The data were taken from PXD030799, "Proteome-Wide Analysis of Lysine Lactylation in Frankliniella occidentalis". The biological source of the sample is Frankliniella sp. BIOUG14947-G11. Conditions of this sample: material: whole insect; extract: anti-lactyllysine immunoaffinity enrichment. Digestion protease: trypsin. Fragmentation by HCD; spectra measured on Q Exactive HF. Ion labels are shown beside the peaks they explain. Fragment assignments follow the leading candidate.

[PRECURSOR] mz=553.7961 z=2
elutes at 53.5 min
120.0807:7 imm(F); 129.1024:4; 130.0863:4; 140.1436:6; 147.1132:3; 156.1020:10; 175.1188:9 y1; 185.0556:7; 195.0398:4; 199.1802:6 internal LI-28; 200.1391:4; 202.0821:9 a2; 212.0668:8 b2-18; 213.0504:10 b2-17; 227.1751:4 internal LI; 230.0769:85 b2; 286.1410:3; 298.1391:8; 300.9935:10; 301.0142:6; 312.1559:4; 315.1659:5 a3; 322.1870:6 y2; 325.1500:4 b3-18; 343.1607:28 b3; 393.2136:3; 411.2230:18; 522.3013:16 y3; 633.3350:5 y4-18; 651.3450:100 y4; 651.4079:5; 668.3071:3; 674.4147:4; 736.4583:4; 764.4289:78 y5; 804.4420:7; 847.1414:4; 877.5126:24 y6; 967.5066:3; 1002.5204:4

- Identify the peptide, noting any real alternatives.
  1. DNLIEK[Lactyl]FR: fairly confident